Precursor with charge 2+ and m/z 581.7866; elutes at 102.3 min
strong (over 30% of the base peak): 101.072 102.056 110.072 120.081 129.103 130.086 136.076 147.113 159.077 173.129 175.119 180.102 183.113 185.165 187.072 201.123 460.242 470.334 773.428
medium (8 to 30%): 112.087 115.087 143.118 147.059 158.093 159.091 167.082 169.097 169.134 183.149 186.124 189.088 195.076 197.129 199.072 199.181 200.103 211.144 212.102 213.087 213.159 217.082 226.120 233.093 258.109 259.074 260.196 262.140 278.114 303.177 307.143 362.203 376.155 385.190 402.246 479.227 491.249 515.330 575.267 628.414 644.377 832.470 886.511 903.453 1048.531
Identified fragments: {"147.113": "y1 +K", "262.140": "y2 +D", "460.242": "y4 +PT", "575.267": "y5 +D", "376.155": "b3 +LM[Oxidation]D", "129.103": "y1-H2O", "130.086": "y1-NH3", "197.129": "b2-CH4SO"}
Proposed peptide: LM[Oxidation]DIVDPTDK 90%
Calculated monoisotopic mass: 1161.5587 Da
Error: -0.1 ppm
Backbone bonds with an ion: 5 of 9
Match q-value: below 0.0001
Protein match: Small ribosomal subunit protein uS10 (rpsJ, Q7WRC6)
Position in protein: 73-82
Taxon: Bordetella bronchiseptica
Measured neutral mass: 1161.559 Da
Order taken from the database: L1-D3, I4-V5, P7-T8

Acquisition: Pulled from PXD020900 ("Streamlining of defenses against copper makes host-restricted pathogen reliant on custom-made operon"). The sample originates from Bordetella bronchiseptica. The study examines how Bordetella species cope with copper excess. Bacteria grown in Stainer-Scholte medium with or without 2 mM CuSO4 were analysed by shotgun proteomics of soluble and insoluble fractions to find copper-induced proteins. French press lysis; ultracentrifugation into soluble and insoluble fractions; short SDS-PAGE stacking, one gel slice per sample, in-gel trypsin digestion; nanoLC C18 500 mm, 170 min gradient; Q Exactive HCD top-15 DDA. Sample conditions: material: cells; medium: Stainer-Scholte medium. Proteolysis: trypsin. Data acquired on Q Exactive.